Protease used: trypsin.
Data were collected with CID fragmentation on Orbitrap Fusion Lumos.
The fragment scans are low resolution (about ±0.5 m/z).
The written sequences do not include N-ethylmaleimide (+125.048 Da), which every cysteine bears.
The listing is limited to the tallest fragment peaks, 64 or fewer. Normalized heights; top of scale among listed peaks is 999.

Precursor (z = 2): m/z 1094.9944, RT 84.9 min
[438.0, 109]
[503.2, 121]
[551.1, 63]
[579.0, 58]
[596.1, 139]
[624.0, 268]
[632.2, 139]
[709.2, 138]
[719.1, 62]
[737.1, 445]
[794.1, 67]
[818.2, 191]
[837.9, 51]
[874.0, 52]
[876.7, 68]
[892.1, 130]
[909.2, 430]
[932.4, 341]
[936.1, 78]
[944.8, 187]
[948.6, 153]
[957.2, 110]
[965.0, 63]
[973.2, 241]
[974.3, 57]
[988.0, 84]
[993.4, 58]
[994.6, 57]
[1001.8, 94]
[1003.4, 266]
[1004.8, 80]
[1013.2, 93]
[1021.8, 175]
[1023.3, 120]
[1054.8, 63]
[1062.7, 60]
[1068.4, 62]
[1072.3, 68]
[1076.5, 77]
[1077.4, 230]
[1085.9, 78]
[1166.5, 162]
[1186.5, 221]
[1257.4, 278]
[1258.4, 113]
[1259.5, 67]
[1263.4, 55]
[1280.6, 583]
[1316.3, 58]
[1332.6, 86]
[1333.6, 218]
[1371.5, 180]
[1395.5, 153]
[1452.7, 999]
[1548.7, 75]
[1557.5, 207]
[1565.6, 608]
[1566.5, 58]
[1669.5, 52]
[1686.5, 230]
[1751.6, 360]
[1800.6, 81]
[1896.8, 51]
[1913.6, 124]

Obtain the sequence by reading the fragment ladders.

The precursor, m/z 1094.9944 with charge state 2+, has neutral mass 2187.974 Da.

The y ions, taken from the C-terminus, build up from water plus a proton (19.018):
y? 503.2: +484.2 = an unassigned stretch
y? 632.2: +129.0 = E
y? 818.2: +186.0 = W
y? 932.4: +114.2 = N
y? 1003.4: +71.0 = A
y? 1166.5: +163.1 = Y
y? 1280.6: +114.1 = N
y? 1395.5: +114.9 = D
y? 1452.7: +57.2 = G
y? 1565.6: +112.9 = L/I
y? 1751.6: +186.0 = W
From the last y ion to the intact peptide (MH+): 437.4 = an unassigned stretch

b fragments, read from the N-terminus, starting with one proton (1.007):
b? 438.0: +437.0 = an unassigned stretch
b? 624.0: +186.0 = W
b? 737.1: +113.1 = L/I
b? 794.1: +57.0 = G
b? 909.2: +115.1 = D
b? 1023.3: +114.1 = N
b? 1186.5: +163.2 = Y
b? 1257.4: +70.9 = A
b? 1371.5: +114.1 = N
b? 1557.5: +186.0 = W
b? 1686.5: +129.0 = E
b? 1800.6: +114.1 = N
b? 1913.6: +113.0 = L/I
MH+ minus water minus the last b ion: 257.4 = maybe A + W, or E + K/Q, or R + T; order not shown

Reading, N- to C-terminus: <gap 437.0>WLGDNYANWENL<gap 257.4> (unresolved stretches are given as masses). L stands for leucine or isoleucine, which have the same mass.

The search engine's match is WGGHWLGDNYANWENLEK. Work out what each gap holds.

437.0 = WGGH (calculated 437.181)
257.4 = EK (calculated 257.138)
The whole peptide comes to 2187.976 Da, against 2187.974 measured.

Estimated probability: 99%
Matched peaks:
438.0,b4
503.2,y4
596.1,a5
624.0,b5
632.2,y5
709.2,a6
719.1,b6-H2O
737.1,b6
794.1,b7
818.2,y6
909.2,b8
932.4,y7
944.8,y15²⁺
957.2,b16²⁺
973.2,y16²⁺
1001.8,y17²⁺
1003.4,y8
1021.8,b17²⁺
1023.3,b9
1085.9,p-H2O²⁺
1166.5,y9
1186.5,b10
1257.4,b11
1258.4,b11+i
1263.4,y10-NH3
1280.6,y10
1371.5,b12
1395.5,y11
1452.7,y12
1548.7,y13-NH3
1557.5,b13
1565.6,y13
1566.5,y13+i
1669.5,b14-NH3
1686.5,b14
1751.6,y14
1800.6,b15
1896.8,b16-NH3
1913.6,b16